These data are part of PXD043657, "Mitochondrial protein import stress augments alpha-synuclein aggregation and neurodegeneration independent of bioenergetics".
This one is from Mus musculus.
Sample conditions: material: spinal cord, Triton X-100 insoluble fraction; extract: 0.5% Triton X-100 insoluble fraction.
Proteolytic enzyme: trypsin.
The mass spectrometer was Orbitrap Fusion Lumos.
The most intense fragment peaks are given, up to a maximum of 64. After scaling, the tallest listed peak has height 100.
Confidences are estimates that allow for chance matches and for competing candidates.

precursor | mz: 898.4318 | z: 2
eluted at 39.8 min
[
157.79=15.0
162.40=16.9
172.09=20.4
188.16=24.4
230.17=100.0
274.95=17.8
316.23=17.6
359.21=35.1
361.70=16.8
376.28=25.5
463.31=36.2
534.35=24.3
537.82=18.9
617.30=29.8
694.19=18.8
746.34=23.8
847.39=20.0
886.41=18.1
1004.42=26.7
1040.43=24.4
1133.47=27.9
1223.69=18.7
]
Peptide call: (+229.16)-EEEEEEEEASK(+229.16) (confidence 99%)
Mods: a TMT 6/10/11-plex tag on the N-terminus and a TMT 6/10/11-plex tag on K11
Monoisotopic mass: 1794.8413 Da
Mass error: +4.3 ppm
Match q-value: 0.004
Measured neutral mass: 1794.849 Da
Stretches of unproven order: none
Peak labels: y1 (376.28) | y2 (463.31) | y3 (534.35) | b1 (359.21) | b3 (617.30) | b4 (746.34) | b6 (1004.42) | b7 (1133.47) | cleaved tag (230.17)